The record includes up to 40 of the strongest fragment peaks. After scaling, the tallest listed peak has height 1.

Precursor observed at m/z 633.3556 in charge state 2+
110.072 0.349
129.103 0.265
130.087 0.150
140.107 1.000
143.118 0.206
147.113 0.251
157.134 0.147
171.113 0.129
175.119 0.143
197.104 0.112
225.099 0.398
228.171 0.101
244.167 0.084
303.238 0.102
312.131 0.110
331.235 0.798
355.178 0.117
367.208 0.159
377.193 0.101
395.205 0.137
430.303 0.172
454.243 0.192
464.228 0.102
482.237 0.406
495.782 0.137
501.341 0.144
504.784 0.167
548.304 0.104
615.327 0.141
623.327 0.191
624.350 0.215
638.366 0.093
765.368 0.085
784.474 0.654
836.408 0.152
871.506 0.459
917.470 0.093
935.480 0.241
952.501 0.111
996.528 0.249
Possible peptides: {"GLSHSPWAVK[Propionyl]K": "strong, 90%"}
Mods: propionylation on K10
Monoisotopic mass: 1264.6928 Da
Precursor mass error: +3.0 ppm
Bond coverage: 8 of 10
From protein: Lymphokine-activated killer T-cell-originated protein kinase (PBK, Q96KB5)
Position in protein: 55-65
Species: Homo sapiens
Neutral mass: 1264.697 Da
Order taken from the database: G1-L2, P6-W7
Identified fragments: y1 (147.113); y2 (331.235); y3 (430.303); y4 (501.341); y6 (784.474); y7 (871.506); y8²⁺ (504.784); y9²⁺ (548.304); b2 (171.113); b4 (395.205); b5 (482.237); b7 (765.368); b8 (836.408); b9 (935.480); y1-H2O (129.103); y1-NH3 (130.087); y8-H2O²⁺ (495.782); b4-H2O (377.193); b5-H2O (464.228); b9-H2O (917.470); a2 (143.118); a4 (367.208); a5 (454.243); parent-H2O²⁺ (624.350); SH-CO internal (197.104); SH internal (225.099); SHS internal (312.131); PWA internal (355.178); PWAVK[Propionyl] internal (638.366); immonium H (110.072)

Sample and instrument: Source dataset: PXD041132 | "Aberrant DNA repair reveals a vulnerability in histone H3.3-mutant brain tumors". The specimen is from Homo sapiens. Sample conditions: strain: U2OS; material: cells (histone gel bands from total extract). Protease used: trypsin. Peptides were fragmented with HCD and the spectra were recorded on Q Exactive HF.